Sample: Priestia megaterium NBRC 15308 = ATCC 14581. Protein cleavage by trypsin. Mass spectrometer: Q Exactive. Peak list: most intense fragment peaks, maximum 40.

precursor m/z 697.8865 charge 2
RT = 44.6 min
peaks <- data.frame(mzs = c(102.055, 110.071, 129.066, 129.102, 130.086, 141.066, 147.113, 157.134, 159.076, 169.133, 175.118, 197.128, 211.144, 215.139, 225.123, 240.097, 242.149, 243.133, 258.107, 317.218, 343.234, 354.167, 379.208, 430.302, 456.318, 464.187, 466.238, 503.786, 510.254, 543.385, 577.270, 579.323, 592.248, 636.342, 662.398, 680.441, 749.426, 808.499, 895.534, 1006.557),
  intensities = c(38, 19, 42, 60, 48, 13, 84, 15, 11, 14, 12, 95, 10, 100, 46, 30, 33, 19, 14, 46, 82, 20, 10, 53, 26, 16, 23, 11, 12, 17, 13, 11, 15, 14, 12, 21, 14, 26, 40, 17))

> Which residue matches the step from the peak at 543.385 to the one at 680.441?
A gap of 137.056 fits histidine (H), residue mass 137.059.

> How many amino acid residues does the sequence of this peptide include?
Residue count: 13.

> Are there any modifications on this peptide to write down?
No, none to report.

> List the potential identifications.
ELEQSGAHILGIK
Probability correct: 99%

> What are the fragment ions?
ion	m/z
a1	102.055
Imm-H	110.071
internal-GA	129.066
y1-18	129.102
y1-17	130.086
y1	147.113
a2	215.139
b2-18	225.123
internal-EQ-18	240.097
b2	243.133
internal-EQ	258.107
y3	317.218
b3-18	354.167
internal-GAHI	379.208
y4	430.302
y10-17^2	503.786
y5	543.385
y6	680.441
y8	808.499
y9	895.534
y10-17	1006.557